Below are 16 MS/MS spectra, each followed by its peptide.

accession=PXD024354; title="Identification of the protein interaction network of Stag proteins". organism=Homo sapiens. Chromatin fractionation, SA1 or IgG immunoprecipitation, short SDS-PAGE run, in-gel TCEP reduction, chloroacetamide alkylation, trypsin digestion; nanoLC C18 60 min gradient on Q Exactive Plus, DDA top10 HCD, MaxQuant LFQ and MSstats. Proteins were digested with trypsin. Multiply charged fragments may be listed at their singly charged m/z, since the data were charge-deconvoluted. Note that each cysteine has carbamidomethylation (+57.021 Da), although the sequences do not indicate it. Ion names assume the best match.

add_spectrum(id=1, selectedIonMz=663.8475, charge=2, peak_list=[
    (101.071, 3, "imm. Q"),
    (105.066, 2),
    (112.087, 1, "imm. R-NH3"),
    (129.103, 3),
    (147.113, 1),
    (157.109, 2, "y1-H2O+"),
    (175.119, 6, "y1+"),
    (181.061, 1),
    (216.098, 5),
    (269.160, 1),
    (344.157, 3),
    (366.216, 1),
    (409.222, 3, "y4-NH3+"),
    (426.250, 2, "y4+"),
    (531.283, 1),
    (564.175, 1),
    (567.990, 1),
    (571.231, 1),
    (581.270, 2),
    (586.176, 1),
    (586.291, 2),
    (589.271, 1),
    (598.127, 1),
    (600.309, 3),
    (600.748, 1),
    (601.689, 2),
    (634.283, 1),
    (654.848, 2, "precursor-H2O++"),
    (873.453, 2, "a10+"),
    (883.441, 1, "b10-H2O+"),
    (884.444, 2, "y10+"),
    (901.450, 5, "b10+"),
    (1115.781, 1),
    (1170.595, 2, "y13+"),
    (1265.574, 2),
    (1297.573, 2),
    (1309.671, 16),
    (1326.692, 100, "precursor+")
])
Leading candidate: RSQAGVSSGAPPGR
Probability: 0.90
Competing matches: none
Molecular formula: C53H91N21O19; Error: +0.3 ppm; Explained intensity: 69%; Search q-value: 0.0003; Observed mass: 1325.680 Da

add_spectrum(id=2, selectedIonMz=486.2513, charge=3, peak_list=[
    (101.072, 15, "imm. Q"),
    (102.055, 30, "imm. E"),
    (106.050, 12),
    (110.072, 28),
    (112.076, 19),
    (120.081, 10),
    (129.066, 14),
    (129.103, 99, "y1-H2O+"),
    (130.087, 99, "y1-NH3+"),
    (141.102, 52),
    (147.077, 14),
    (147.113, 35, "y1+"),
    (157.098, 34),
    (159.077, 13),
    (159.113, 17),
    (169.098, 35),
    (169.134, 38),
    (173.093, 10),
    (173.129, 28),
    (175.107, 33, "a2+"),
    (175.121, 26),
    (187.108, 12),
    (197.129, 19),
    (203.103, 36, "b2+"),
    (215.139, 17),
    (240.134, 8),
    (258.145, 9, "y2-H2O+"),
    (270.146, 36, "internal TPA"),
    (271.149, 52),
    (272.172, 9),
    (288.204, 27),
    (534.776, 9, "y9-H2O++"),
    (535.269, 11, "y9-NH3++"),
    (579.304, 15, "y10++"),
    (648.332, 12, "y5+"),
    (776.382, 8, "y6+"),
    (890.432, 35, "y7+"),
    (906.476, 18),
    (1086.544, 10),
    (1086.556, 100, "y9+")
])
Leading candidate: TTPAPVNQTDREK
Probability: 0.99
Competing matches: none
Molecular formula: C60H101N19O23; Error: +0.2 ppm; Explained intensity: 53%; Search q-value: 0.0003; Observed mass: 1455.732 Da

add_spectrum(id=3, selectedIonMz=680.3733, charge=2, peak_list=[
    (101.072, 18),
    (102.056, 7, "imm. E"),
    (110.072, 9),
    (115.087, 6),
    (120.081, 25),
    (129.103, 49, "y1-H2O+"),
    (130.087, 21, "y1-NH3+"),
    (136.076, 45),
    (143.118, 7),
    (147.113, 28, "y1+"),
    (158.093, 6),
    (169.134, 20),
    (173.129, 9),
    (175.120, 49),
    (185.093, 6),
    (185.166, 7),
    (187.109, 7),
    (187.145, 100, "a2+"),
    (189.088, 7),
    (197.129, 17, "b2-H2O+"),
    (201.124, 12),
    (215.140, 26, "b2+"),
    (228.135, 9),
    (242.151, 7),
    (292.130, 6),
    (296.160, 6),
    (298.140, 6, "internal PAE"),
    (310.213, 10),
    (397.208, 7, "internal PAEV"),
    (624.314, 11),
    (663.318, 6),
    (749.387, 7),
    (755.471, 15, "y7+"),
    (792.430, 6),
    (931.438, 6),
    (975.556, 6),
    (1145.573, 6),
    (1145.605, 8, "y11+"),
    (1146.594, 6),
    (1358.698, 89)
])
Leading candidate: TISTSDPAEVLVK
Probability: 0.90
Competing matches: none
Molecular formula: C59H102N14O22; Error: +2.0 ppm; Explained intensity: 41%; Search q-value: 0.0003; Observed mass: 1358.732 Da

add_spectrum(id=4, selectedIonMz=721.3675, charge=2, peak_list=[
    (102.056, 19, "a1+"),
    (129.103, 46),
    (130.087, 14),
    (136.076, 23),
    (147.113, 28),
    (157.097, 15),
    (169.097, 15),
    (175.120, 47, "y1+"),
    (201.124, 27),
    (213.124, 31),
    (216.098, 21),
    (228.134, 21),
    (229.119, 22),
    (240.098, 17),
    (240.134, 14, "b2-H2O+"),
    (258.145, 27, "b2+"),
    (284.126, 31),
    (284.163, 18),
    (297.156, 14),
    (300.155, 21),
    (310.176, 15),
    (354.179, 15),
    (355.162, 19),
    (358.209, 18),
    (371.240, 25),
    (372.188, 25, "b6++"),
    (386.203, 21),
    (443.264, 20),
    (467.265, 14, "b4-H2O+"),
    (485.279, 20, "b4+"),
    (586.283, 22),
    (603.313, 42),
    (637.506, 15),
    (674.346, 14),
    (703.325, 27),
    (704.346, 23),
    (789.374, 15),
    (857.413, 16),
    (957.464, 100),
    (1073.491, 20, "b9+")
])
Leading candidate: EKAREESWGPPR
Probability: 0.90
Competing matches: none
Molecular formula: C62H96N20O20; Error: +6.6 ppm; Explained intensity: 19%; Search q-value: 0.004; Observed mass: 1440.720 Da

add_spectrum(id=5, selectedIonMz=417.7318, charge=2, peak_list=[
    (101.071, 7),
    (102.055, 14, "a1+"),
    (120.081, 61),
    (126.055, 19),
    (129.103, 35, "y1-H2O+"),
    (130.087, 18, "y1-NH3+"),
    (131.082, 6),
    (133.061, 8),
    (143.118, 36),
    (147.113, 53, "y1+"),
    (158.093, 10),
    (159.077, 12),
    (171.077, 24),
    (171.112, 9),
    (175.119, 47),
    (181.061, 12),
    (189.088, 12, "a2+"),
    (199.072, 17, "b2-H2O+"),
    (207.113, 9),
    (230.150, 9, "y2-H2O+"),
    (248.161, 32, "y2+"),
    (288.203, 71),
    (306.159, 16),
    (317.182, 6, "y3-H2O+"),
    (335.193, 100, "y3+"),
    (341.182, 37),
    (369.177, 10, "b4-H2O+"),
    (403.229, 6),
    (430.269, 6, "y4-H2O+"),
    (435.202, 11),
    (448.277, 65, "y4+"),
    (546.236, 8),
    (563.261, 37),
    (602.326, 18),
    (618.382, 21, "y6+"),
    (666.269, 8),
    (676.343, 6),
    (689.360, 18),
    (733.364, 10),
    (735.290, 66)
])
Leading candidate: ESGLISTK
Probability: 0.99
Competing matches: none
Molecular formula: C35H63N9O14; Error: -0.5 ppm; Explained intensity: 41%; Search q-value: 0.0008; Observed mass: 833.449 Da

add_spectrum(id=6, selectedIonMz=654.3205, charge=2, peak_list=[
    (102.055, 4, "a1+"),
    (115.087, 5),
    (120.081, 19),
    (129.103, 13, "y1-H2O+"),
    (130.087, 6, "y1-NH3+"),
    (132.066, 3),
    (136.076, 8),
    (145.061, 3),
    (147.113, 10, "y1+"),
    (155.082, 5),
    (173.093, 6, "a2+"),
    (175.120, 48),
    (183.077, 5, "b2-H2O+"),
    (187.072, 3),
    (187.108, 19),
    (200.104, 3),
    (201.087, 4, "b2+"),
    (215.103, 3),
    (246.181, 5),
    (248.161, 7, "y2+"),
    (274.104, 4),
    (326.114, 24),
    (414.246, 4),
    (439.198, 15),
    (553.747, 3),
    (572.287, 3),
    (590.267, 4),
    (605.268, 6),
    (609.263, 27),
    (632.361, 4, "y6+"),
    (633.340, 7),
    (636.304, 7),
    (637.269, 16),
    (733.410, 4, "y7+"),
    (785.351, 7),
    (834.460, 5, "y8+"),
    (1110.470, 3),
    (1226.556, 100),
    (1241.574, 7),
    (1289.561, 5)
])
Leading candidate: EASGETTGVDITK
Probability: 0.90
Competing matches: none
Molecular formula: C53H90N14O24; Error: +0.9 ppm; Explained intensity: 15%; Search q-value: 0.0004; Observed mass: 1306.626 Da

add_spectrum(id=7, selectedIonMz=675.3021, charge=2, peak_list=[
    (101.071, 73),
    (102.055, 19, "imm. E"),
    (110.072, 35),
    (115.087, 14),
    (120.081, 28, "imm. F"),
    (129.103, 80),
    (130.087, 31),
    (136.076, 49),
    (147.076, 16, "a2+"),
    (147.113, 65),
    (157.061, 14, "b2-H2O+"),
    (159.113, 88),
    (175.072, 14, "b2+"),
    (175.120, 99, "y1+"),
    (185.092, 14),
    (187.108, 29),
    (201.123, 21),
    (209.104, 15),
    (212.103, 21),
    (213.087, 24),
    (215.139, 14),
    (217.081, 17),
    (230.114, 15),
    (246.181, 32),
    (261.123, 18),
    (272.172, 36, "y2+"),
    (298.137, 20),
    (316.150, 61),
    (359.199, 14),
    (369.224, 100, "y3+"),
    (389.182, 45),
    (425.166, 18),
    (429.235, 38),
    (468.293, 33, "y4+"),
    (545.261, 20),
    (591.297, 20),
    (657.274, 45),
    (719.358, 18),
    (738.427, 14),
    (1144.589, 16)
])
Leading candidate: SSDESNFDVPPR
Probability: 0.90
Competing matches: none
Molecular formula: C56H84N16O23; Error: +0.1 ppm; Explained intensity: 27%; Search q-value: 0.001; Observed mass: 1348.590 Da

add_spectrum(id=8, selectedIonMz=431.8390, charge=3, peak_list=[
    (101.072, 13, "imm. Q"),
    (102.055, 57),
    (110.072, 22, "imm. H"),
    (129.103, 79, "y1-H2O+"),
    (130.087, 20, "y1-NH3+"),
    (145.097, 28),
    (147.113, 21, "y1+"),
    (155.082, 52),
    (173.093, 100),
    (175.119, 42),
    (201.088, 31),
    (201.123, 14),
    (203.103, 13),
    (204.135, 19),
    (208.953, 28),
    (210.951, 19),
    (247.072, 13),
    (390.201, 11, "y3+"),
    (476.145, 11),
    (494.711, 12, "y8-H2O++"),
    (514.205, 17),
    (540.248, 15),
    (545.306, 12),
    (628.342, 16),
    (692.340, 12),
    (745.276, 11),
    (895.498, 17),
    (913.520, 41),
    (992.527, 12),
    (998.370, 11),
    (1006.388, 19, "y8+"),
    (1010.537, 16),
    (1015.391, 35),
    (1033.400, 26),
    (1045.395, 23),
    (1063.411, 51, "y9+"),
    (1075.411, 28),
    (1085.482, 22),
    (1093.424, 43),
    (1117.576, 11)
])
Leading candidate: (ac)-MGGCMHSTQDK
Probability: 0.90
Competing matches: none
Molecular formula: C49H80N16O19S3; Error: +0.3 ppm; Explained intensity: 24%; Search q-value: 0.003; Observed mass: 1292.495 Da

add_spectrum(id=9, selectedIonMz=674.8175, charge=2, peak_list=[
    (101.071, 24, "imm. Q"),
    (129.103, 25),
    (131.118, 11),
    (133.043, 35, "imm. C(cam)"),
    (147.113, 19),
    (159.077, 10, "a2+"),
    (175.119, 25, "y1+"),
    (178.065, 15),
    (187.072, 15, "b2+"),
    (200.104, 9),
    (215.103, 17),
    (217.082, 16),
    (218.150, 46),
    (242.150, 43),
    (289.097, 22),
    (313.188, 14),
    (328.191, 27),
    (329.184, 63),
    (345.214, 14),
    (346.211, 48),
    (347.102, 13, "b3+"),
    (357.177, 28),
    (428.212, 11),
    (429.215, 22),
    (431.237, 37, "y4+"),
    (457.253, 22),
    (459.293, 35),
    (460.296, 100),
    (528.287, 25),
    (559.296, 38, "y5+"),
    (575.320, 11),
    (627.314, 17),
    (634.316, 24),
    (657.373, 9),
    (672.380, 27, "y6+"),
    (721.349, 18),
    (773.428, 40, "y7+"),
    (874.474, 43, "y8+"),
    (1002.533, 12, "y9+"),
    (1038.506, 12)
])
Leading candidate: GECQTTIQGQAR
Probability: 0.99
Competing matches: none
Molecular formula: C52H89N19O21S; Error: +0.2 ppm; Explained intensity: 31%; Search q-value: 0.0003; Observed mass: 1347.620 Da

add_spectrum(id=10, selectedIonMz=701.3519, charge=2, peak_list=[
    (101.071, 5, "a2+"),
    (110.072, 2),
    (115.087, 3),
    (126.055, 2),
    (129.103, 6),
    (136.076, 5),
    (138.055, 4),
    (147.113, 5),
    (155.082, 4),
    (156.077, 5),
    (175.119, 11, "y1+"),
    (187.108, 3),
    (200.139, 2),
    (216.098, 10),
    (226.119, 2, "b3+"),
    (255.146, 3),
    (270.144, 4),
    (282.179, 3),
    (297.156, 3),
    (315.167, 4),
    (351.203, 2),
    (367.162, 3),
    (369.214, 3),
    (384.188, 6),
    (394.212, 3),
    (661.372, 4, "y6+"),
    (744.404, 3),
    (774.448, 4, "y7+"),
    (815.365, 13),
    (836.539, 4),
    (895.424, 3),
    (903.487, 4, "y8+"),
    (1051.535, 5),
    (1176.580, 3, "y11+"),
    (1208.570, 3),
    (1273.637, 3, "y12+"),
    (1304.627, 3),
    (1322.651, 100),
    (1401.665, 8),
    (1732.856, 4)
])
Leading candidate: AGPGSEELTVTNAR
Probability: 0.90
Competing matches: none
Molecular formula: C57H96N18O23; Error: -0.2 ppm; Explained intensity: 13%; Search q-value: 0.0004; Observed mass: 1400.689 Da

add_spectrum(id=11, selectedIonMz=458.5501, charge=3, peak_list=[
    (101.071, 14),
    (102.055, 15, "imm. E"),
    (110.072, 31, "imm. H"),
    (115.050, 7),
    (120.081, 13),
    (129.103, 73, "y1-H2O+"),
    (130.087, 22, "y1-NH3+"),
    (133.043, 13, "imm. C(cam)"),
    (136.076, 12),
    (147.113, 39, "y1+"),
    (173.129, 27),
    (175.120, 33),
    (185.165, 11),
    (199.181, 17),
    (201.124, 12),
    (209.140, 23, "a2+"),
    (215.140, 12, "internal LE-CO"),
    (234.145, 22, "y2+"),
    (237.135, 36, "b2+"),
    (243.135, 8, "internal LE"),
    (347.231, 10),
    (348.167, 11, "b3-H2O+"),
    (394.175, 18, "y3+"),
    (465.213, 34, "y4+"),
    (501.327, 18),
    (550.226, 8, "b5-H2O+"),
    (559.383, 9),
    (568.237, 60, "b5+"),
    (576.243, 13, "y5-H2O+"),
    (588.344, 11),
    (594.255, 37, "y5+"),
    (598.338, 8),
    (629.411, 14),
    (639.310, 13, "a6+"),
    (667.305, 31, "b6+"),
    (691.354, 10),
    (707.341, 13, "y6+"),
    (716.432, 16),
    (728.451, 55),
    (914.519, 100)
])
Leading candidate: HVESDVLEACSK
Probability: 0.99
Competing matches: none
Molecular formula: C56H92N16O22S; Error: -0.6 ppm; Explained intensity: 57%; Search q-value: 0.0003; Observed mass: 1372.628 Da

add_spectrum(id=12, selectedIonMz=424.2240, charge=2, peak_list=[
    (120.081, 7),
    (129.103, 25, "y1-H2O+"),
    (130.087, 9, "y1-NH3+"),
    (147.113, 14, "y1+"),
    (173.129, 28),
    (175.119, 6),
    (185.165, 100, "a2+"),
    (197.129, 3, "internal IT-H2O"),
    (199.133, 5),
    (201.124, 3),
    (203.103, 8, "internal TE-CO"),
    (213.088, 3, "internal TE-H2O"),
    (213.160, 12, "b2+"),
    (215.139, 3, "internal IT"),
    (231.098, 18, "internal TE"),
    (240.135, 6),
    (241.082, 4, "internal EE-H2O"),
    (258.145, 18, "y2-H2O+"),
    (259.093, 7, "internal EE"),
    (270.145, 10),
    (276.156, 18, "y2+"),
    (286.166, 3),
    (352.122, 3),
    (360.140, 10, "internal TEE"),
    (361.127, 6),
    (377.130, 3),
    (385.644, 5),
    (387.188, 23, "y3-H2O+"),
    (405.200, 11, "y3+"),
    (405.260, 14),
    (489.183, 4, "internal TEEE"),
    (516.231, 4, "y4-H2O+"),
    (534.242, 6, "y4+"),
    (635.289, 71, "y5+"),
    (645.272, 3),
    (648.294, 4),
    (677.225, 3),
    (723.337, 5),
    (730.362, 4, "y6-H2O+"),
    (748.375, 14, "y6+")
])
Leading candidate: VITEEEK
Probability: 0.90
Competing matches: VLTEEEK (confidence 0.05)
Molecular formula: C36H62N8O15; Error: -0.0 ppm; Explained intensity: 77%; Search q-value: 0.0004; Observed mass: 846.433 Da

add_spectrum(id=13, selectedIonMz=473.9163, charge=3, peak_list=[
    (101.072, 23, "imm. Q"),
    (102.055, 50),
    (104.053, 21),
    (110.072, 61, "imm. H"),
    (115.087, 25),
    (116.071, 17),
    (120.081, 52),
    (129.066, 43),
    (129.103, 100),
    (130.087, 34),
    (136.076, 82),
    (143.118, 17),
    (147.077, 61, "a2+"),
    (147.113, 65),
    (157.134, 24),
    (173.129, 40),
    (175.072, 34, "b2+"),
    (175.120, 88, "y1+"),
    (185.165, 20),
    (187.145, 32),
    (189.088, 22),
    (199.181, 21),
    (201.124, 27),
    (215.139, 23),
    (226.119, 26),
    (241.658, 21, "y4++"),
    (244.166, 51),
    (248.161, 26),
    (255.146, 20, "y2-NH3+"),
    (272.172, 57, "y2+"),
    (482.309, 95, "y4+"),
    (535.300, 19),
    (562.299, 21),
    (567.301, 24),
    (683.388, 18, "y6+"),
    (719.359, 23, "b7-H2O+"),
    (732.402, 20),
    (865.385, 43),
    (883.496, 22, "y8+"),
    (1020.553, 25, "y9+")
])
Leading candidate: SSPQHSLSNPLPR
Probability: 0.99
Competing matches: none
Molecular formula: C60H98N20O20; Error: +0.3 ppm; Explained intensity: 37%; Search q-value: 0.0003; Observed mass: 1418.727 Da

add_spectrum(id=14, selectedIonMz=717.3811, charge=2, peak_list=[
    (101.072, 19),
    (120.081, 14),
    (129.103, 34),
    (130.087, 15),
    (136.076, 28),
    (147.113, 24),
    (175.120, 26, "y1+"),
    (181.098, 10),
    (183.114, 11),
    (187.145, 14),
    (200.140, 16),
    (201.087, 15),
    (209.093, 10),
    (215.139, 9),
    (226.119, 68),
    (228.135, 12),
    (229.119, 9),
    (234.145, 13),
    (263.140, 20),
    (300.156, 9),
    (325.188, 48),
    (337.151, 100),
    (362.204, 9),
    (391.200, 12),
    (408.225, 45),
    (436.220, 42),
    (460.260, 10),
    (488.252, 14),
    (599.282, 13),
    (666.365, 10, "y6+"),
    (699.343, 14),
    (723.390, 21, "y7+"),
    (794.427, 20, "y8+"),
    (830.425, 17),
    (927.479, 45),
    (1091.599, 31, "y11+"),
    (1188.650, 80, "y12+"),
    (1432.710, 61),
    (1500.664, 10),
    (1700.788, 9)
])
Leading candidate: SSAPPSLAGPAVSHR
Probability: 0.90
Competing matches: none
Molecular formula: C61H100N20O20; Error: +3.7 ppm; Explained intensity: 19%; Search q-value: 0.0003; Observed mass: 1432.748 Da

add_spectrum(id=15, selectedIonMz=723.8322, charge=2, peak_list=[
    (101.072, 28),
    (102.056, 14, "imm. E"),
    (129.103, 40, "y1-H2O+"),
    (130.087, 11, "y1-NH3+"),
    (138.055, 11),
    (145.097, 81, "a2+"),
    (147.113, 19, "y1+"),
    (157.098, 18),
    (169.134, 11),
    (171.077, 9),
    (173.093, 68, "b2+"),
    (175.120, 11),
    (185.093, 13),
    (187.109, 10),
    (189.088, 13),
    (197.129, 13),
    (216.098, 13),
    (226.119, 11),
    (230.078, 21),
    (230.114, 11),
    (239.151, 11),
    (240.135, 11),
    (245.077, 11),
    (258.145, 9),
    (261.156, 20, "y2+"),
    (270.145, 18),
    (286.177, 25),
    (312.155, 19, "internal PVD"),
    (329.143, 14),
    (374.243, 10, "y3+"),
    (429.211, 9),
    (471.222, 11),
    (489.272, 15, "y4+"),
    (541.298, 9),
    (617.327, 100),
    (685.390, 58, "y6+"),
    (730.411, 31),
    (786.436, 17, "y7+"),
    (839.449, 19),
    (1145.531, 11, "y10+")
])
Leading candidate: TAEDDETPVDLNK
Probability: 0.99
Competing matches: none
Molecular formula: C59H95N15O27; Error: -1.6 ppm; Explained intensity: 45%; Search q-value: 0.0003; Observed mass: 1445.650 Da

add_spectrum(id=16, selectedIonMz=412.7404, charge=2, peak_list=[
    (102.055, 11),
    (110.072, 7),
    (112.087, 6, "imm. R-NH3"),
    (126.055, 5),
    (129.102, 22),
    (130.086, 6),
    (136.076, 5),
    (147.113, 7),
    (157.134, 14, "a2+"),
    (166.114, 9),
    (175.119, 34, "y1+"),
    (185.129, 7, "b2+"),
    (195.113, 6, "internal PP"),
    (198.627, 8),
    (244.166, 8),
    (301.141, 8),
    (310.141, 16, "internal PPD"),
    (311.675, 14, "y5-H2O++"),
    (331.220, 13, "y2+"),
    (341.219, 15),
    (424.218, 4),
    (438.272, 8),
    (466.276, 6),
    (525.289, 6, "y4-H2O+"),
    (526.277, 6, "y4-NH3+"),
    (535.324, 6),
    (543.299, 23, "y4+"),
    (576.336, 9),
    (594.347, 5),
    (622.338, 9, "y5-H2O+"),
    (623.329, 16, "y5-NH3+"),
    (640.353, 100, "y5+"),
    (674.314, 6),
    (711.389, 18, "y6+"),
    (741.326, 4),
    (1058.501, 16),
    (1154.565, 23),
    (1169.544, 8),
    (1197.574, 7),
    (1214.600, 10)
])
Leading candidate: IAPPDRR
Probability: 0.95
Competing matches: none
Molecular formula: C35H61N13O10; Error: -0.2 ppm; Explained intensity: 57%; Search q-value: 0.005; Observed mass: 823.466 Da